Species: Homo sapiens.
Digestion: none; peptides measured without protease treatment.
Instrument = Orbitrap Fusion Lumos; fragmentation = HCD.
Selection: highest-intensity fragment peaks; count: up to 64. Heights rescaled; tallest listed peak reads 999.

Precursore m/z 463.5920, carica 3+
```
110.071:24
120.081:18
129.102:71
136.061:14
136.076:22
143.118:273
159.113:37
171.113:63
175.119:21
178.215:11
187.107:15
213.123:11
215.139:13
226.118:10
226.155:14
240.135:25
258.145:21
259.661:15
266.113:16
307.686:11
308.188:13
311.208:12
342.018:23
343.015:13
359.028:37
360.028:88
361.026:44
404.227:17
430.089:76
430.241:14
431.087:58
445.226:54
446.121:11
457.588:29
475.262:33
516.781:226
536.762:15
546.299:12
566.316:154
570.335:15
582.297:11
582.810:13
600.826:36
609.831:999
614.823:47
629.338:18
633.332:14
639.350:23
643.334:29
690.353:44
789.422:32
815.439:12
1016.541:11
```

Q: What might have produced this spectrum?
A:
1. GLSVSRVGSAAQTR, 99%

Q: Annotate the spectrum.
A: y1 +R (175.119) | y3 +QT (404.227) | y4 +A (475.262) | y5 +A (546.299) | y6 +S (633.332) | y7 +G (690.353) | y8 +V (789.422) | y10(2+) +SR (516.781) | y11(2+) +V (566.316) | y12(2+) +S (609.831) | b2 +GL (171.113) | b3 +S (258.145) | y12-H2O(2+) (600.826) | b3-H2O (240.135) | a2 (143.118) | precursor-H2O(3+) (457.588) | internal-SV-CO (159.113) | internal-SV (187.107) | internal-SVSR (430.241)

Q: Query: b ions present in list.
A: b2 and b3.